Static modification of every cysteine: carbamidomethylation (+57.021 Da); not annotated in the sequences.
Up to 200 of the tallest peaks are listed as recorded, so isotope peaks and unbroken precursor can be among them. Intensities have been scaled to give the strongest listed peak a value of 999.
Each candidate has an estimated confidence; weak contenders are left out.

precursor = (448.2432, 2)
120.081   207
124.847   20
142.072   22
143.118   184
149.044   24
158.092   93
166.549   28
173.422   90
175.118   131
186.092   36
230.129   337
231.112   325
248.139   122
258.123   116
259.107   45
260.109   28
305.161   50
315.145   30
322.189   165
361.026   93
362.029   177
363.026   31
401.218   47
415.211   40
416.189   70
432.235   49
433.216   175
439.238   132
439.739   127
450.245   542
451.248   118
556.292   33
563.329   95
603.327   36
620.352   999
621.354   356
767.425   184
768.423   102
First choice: QFGIQFR
Assignment confidence: 0.99
PTMs: none; Monoisotopic mass: 894.4712 Da; Matched intensity: 72%; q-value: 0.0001; Protein match: Reelin (RELN, P78509); Order taken from the database: none
Interpreted peaks:
120.081: immonium F
158.092: y1-NH3
175.118: y1
248.139: a2
258.123: b2-H2O
259.107: b2-NH3
305.161: a3
315.145: b3-H2O
322.189: y2
432.235: y3-H2O
433.216: y3-NH3
439.238: p-H2O^2
439.739: p-H2O^2 iso1
450.245: y3
451.248: y3 iso1
556.292: b5-H2O
563.329: y4
603.327: y5-NH3
620.352: y5
621.354: y5 iso1
767.425: y6
768.423: y6 iso1

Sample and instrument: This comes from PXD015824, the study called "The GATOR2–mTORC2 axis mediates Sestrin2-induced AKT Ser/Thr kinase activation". Organism(s): Homo sapiens. The sample: strain: HepG2; material: cell lysate; extract: anti-Flag pull-down; time: 24 h after adenovirus. Peptides were produced with trypsin as the protease. Spectra from Orbitrap Fusion, fragmentation method HCD.